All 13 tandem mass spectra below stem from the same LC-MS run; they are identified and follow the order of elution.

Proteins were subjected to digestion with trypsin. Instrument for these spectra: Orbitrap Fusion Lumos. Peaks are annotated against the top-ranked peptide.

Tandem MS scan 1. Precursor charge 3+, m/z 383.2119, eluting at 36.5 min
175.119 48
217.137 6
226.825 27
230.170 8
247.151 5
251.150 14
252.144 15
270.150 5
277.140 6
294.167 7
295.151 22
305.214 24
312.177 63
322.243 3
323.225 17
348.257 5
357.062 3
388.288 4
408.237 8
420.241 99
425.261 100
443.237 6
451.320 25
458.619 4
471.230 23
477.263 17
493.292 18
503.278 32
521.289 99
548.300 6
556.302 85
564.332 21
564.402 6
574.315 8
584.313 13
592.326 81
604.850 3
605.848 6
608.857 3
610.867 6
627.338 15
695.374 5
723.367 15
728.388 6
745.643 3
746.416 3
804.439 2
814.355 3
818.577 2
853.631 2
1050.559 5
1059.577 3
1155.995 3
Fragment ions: y(1) (175.119) | LH internal (251.150) | y(2)-H2O (294.167) | y(2)-NH3 (295.151) | cleaved tag (305.214) | y(2) (312.177) | y(3)-NH3 (408.237) | b(1) (420.241) | y(3) (425.261) | a(2) (493.292) | b(2)-H2O (503.278) | b(2) (521.289) | y(4) (556.302) | a(3) (564.332) | b(3)-H2O (574.315) | b(3) (592.326) | y(5) (627.338) | a(4) (695.374) | b(4) (723.367) | y(6) (728.388)
Peptide candidates:
#1 [TMTpro]-DTAMLHR | very strong
Mods: a TMTpro tag on the N-terminus
Calculated monoisotopic mass: 1146.6140 Da
Stretches of unproven order: none

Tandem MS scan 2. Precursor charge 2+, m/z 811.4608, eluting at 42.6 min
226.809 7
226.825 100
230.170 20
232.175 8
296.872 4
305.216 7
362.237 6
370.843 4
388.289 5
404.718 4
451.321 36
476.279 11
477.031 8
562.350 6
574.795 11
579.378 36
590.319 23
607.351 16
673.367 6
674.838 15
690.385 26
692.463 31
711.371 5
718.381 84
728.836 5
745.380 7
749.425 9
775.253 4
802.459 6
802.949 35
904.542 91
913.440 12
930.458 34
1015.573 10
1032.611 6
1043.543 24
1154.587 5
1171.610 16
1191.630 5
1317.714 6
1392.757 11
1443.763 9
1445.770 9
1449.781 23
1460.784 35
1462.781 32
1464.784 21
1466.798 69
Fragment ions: cleaved tag (305.216) | b(1) (362.237) | y(1) (451.321) | b(2) (476.279) | y(2)-NH3 (562.350) | y(2) (579.378) | b(3) (590.319) | a(4) (690.385) | y(3) (692.463) | b(4) (718.381) | parent-H2O(2+) (802.459) | parent-NH3(2+) (802.949) | y(5) (904.542) | b(6)-NH3 (913.440) | b(6) (930.458) | y(6)-NH3 (1015.573) | y(6) (1032.611) | b(7) (1043.543) | b(8)-NH3 (1154.587) | b(8) (1171.610)
Peptide candidates:
#1 [TMTpro]-GNNQPDIQK[TMTpro] | very strong
Mods: a TMTpro tag on the N-terminus and a TMTpro tag on K9
Calculated monoisotopic mass: 1620.9081 Da
Stretches of unproven order: P5-D6

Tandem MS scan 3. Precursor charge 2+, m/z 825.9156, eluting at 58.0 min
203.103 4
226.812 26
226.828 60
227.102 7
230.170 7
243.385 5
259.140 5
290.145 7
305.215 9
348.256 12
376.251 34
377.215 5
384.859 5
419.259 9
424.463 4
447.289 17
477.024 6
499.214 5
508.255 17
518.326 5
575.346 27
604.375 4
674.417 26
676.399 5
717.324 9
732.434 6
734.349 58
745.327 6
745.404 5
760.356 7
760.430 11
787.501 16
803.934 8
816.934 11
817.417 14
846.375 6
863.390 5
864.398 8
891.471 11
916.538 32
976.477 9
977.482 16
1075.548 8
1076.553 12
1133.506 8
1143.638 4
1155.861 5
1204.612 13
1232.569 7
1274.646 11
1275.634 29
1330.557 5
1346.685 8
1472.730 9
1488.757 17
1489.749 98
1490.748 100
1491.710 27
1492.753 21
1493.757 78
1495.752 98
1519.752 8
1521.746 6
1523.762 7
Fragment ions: y(2) (290.145) | cleaved tag (305.215) | b(1) (419.259) | y(4)-NH3 (499.214) | b(2) (518.326) | a(3) (604.375) | a(5) (732.434) | y(6) (760.356) | b(5) (760.430) | b(6) (891.471) | y(10) (1133.506) | y(11) (1232.569)
Peptide candidates:
#1 [TMTpro]-NVNGAMPFPEDR | strong
Mods: a TMTpro tag on the N-terminus
Calculated monoisotopic mass: 1649.8156 Da
Stretches of unproven order: N3-A5, P7-E10, D11-R12
Probable co-eluting peptide: [TMTpro]-AAQVLEPEMTTR, 2+, precursor 825.45. Ions: y(3) (377.215) | b(2) (447.289) | y(4) (508.255) | b(3) (575.346) | b(4) (674.417) | y(6) (734.349) | b(5) (787.501) | y(7) (863.390) | b(6) (916.538) | y(8) (976.477) | y(9) (1075.548) | y(11) (1274.646)

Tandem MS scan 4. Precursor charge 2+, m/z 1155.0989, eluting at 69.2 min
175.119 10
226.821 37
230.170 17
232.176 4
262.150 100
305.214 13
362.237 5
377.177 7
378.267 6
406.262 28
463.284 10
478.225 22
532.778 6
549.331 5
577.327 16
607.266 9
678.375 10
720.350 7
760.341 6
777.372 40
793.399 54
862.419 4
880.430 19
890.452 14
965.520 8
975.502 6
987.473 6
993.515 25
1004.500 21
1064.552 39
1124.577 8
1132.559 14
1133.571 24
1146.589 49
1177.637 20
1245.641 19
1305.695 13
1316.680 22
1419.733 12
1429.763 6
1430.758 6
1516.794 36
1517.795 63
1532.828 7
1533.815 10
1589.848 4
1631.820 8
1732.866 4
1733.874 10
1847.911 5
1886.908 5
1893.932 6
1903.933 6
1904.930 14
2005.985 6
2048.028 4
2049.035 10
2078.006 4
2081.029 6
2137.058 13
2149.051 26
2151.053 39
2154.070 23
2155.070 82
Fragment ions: y(1) (175.119) | y(2) (262.150) | cleaved tag (305.214) | y(3) (377.177) | a(1) (378.267) | b(1) (406.262) | b(2) (463.284) | y(4) (478.225) | a(3) (549.331) | b(3) (577.327) | y(5) (607.266) | b(4) (678.375) | y(6) (720.350) | y(7)-NH3 (760.341) | y(7) (777.372) | b(5) (793.399) | b(6)-H2O (862.419) | b(6) (880.430) | y(8) (890.452) | a(7) (965.520) | b(7)-H2O (975.502) | y(9)-NH3 (987.473) | b(7) (993.515) | y(9) (1004.500) | b(8) (1064.552) | y(10) (1132.559) | parent-NH3(2+) (1146.589) | b(9) (1177.637) | y(11) (1245.641) | b(10) (1305.695) | y(12) (1316.680) | b(11) (1419.733) | y(13) (1429.763) | y(13) 13C (1430.758) | y(14) (1516.794) | y(14) 13C (1517.795) | b(12) (1532.828) | b(13) (1589.848) | y(15) (1631.820) | y(16) (1732.866) | y(18)-NH3 (1886.908) | y(18) (1903.933) | b(17) (2048.028)
Peptide candidates:
#1 [TMTpro]-TGNTDSLALQNIGLETDSR | very strong
Mods: a TMTpro tag on the N-terminus
Calculated monoisotopic mass: 2308.1831 Da
Stretches of unproven order: none

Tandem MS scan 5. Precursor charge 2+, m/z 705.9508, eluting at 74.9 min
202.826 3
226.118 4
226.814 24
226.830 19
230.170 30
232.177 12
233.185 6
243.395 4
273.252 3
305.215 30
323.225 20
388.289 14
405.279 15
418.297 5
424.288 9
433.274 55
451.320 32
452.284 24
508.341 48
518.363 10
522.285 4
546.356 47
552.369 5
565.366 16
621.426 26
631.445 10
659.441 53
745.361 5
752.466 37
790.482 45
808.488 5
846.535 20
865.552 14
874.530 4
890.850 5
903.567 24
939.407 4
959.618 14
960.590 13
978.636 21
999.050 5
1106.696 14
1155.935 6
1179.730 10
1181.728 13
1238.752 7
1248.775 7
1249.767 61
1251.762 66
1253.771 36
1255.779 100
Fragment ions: cleaved tag (305.215) | a(1) (405.279) | b(1) (433.274) | y(1) (451.320) | y(2) (508.341) | a(2) (518.363) | b(2) (546.356) | y(3) (621.426) | a(3) (631.445) | b(3) (659.441) | y(4) (752.466) | b(4) (790.482) | y(5) (865.552) | b(5) (903.567) | b(6) (960.590) | y(6) (978.636)
Peptide candidates:
#1 [TMTpro]-QLIMLGK[TMTpro] | very strong
Mods: a TMTpro tag on the N-terminus and a TMTpro tag on K7
Calculated monoisotopic mass: 1409.8925 Da
Stretches of unproven order: none

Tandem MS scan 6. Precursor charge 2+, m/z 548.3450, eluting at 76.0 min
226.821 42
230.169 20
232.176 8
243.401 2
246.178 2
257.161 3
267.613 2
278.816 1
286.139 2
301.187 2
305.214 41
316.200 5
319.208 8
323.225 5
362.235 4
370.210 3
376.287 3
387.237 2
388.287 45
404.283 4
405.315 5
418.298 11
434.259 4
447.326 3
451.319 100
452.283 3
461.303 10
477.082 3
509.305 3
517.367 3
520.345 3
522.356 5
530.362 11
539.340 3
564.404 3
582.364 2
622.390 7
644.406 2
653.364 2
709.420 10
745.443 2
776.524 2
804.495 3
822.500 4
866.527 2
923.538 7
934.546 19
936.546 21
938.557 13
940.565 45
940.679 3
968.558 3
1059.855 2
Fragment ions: y(2)-NH3 (257.161) | cleaved tag (305.214) | b(1) (452.283) | b(2) (509.305) | parent-H2O(2+) (539.340) | b(3) (622.390) | y(6) (644.406) | b(4) (709.420) | b(5)-H2O (804.495) | b(5) (822.500)
Peptide candidates:
#1 [TMTpro]-FGLSLVR | strong
Mods: a TMTpro tag on the N-terminus
Calculated monoisotopic mass: 1094.6773 Da
Stretches of unproven order: V6-R7

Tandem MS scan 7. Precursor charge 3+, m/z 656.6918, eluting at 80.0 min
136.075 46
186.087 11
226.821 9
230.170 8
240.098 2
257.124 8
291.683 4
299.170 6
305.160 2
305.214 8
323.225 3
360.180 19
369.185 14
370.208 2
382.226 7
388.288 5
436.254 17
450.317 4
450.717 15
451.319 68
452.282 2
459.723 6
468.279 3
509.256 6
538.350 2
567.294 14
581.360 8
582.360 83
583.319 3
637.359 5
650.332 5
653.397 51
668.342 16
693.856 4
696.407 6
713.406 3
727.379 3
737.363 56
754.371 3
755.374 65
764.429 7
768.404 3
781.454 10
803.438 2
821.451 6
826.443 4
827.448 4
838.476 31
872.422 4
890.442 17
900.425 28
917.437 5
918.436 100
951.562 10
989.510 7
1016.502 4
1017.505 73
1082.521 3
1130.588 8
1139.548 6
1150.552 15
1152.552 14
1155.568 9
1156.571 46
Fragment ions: imm(Y) (136.075) | GQ internal (186.087) | GQA internal (257.124) | y(2)(2+) (291.683) | IGQ internal (299.170) | cleaved tag (305.214) | IGQA internal (370.208) | b(1) (436.254) | y(1) (451.319) | b(2) (567.294) | y(2) (582.360) | b(3)-H2O (650.332) | y(3) (653.397) | b(3) (668.342) | a(4) (727.379) | b(4)-H2O (737.363) | b(4) (755.374) | y(4)-NH3 (764.429) | y(4) (781.454) | y(5)-NH3 (821.451) | y(5) (838.476) | a(5) (890.442) | b(5)-H2O (900.425) | b(5) (918.436) | y(6) (951.562) | a(6) (989.510) | b(6) (1017.505) | b(7) (1130.588)
Peptide candidates:
#1 [TMTpro]-MMTSYVIGQAMK[TMTpro] | very strong
Mods: a TMTpro tag on the N-terminus and a TMTpro tag on K12
Calculated monoisotopic mass: 1967.0539 Da
Stretches of unproven order: none

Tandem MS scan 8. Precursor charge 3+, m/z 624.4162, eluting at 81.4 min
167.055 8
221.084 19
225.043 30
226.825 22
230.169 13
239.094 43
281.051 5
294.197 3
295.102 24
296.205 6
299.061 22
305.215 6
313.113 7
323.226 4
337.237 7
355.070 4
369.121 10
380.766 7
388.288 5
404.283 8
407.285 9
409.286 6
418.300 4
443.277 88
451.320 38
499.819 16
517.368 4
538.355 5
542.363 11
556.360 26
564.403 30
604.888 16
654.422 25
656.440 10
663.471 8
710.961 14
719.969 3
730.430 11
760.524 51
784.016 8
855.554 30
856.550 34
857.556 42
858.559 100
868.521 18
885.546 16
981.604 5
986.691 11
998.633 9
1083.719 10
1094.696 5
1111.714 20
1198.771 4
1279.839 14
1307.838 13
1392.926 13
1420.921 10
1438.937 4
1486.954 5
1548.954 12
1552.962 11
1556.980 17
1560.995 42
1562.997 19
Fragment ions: cleaved tag (305.215) | b(3)(2+) (337.237) | y(4)(2+) (380.766) | b(1) (404.283) | b(5)(2+) (443.277) | y(1) (451.320) | b(6)(2+) (499.819) | b(2) (517.368) | y(7)-H2O(2+) (542.363) | b(7)(2+) (556.360) | y(2) (564.403) | b(8)(2+) (604.888) | b(9)(2+) (654.422) | b(3)-NH3 (656.440) | y(3) (663.471) | b(10)(2+) (710.961) | y(4) (760.524) | a(5) (857.556) | b(5)-NH3 (868.521) | b(5) (885.546) | b(6)-NH3 (981.604) | y(6) (986.691) | b(6) (998.633) | a(7) (1083.719) | b(7)-NH3 (1094.696) | b(7) (1111.714) | y(8) (1198.771) | a(9) (1279.839) | b(9) (1307.838) | a(10) (1392.926) | b(10) (1420.921)
Peptide candidates:
#1 [TMTpro]-VIRPDILPVIK[TMTpro] | very strong
Mods: a TMTpro tag on the N-terminus and a TMTpro tag on K11
Calculated monoisotopic mass: 1870.2265 Da
Stretches of unproven order: P4-D5

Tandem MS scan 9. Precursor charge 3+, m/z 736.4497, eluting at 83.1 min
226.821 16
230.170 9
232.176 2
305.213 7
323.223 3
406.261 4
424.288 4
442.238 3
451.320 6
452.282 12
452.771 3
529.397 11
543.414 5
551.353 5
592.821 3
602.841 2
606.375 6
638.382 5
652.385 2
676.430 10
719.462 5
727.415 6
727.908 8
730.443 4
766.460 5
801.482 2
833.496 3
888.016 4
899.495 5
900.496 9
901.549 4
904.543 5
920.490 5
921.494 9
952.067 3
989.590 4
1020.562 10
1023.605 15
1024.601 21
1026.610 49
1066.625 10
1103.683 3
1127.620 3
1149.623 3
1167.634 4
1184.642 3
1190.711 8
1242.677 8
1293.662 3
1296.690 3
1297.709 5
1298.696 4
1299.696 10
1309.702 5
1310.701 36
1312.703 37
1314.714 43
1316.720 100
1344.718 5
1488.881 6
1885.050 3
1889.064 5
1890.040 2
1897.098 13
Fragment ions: cleaved tag (305.213) | b(1) (406.261) | y(1) (451.320) | b(3) (606.375) | y(3) (676.430) | b(4) (719.462) | parent-H2O(3+) (730.443) | b(12)(2+) (766.460) | y(12)(2+) (801.482) | b(5) (833.496) | y(14)(2+) (901.549) | b(6) (904.543) | y(7) (1103.683) | y(8) (1190.711) | y(11) (1488.881)
Peptide candidates:
#1 [TMTpro]-TSLINAISGLTRPQK[TMTpro] | strong
Mods: a TMTpro tag on the N-terminus and a TMTpro tag on K15
Calculated monoisotopic mass: 2206.3294 Da
Stretches of unproven order: S2-L3, G9-R12, P13-Q14

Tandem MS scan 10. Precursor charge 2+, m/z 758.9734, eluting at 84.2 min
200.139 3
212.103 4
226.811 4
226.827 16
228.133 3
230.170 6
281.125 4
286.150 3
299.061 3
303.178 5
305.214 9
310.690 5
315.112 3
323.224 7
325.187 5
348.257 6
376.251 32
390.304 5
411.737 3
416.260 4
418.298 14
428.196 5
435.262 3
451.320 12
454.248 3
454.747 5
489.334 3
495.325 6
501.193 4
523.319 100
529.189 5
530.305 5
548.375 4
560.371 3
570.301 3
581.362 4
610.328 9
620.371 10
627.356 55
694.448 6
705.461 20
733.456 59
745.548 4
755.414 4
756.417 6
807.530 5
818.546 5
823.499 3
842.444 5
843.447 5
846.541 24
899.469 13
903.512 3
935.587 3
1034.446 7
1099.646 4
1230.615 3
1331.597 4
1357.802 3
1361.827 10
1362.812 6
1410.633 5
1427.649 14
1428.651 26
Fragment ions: cleaved tag (305.214) | a(1) (390.304) | b(1) (418.298) | y(1) (451.320) | b(2) (581.362) | b(3) (694.448) | b(4) (807.530) | y(4) (823.499) | b(5) (935.587) | y(6) (1099.646)
Peptide candidates:
#1 [TMTpro]-IYLLQMK[TMTpro] | strong
Mods: a TMTpro tag on the N-terminus and a TMTpro tag on K7
Calculated monoisotopic mass: 1515.9344 Da
Stretches of unproven order: none

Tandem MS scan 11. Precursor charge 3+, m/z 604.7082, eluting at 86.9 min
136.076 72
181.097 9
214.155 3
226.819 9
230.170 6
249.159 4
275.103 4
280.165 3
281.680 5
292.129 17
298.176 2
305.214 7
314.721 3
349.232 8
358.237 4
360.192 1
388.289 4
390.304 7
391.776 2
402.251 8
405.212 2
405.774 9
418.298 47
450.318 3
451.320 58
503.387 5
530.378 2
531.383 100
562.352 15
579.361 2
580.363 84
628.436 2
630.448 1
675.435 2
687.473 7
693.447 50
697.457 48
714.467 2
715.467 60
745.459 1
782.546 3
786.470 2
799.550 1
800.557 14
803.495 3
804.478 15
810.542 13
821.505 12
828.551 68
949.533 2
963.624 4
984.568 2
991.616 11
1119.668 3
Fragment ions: imm(Y) (136.076) | LPS-H2O internal (280.165) | y(2)-H2O(2+) (281.680) | YQ internal (292.129) | LPS internal (298.176) | cleaved tag (305.214) | a(1) (390.304) | y(4)-H2O(2+) (402.251) | LYQ internal (405.212) | b(1) (418.298) | y(1) (451.320) | a(2) (503.387) | b(2) (531.383) | y(2)-H2O (562.352) | y(2) (580.363) | b(3) (628.436) | y(3)-H2O (675.435) | a(4) (687.473) | y(3) (693.447) | b(4)-H2O (697.457) | b(4) (715.467) | a(5) (800.557) | y(4)-H2O (803.495) | y(4)-NH3 (804.478) | b(5)-H2O (810.542) | y(4) (821.505) | b(5) (828.551) | a(6) (963.624) | y(5) (984.568) | b(6) (991.616) | b(7) (1119.668)
Peptide candidates:
#1 [TMTpro]-LLPSLYQLEK[TMTpro] | very strong
Mods: a TMTpro tag on the N-terminus and a TMTpro tag on K10
Calculated monoisotopic mass: 1811.1054 Da
Stretches of unproven order: none

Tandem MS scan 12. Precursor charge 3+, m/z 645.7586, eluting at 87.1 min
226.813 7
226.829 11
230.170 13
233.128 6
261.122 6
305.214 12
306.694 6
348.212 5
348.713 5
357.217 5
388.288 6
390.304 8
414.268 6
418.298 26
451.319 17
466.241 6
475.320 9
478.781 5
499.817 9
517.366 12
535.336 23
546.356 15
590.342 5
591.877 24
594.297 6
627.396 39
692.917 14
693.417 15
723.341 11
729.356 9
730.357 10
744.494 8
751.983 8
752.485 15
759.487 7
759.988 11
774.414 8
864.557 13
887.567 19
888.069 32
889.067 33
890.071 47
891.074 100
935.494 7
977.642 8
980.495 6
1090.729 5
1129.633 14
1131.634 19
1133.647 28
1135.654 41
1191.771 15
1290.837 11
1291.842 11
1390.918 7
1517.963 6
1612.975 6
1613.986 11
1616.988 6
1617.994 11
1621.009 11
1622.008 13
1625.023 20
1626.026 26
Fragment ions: cleaved tag (305.214) | a(1) (390.304) | b(1) (418.298) | y(1) (451.319) | b(2) (546.356) | b(4) (744.494) | y(11)(2+) (759.487) | y(11)(2+) 13C (759.988) | y(5) (864.557) | y(6) (977.642) | y(7) (1090.729) | y(8) (1191.771) | y(9) (1290.837) | y(9) 13C (1291.842) | y(11) (1517.963)
Peptide candidates:
#1 [TMTpro]-LQVVTLLGSLRK[TMTpro] | strong
Mods: a TMTpro tag on the N-terminus and a TMTpro tag on K12
Calculated monoisotopic mass: 1934.2538 Da
Stretches of unproven order: G8-R11

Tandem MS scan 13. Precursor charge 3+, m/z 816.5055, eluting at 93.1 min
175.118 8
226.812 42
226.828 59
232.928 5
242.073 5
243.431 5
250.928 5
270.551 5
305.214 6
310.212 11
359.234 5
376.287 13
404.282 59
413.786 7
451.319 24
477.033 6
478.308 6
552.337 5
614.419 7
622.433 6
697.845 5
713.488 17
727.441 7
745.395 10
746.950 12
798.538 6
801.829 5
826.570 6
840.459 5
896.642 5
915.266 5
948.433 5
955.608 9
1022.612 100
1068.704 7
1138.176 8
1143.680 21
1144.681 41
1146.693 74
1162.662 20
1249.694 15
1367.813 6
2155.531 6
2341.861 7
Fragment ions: y(1) (175.118) | cleaved tag (305.214) | PLV internal (310.212) | a(1) (376.287) | b(1) (404.282) | PLVLE internal (552.337) | b(3) (614.419) | b(4) (713.488) | y(6) (727.441) | y(13)(2+) (746.950) | b(5) (826.570) | b(6) (955.608) | y(18)(2+) (1022.612) | b(7) (1068.704) | y(10)-NH3 (1162.662) | y(11)-NH3 (1249.694)
Peptide candidates:
#1 [TMTpro]-VPLVLELLSPAQRPLQITR | strong
Mods: a TMTpro tag on the N-terminus
Calculated monoisotopic mass: 2446.4960 Da
Stretches of unproven order: P2-L3, L8-R13, P14-T18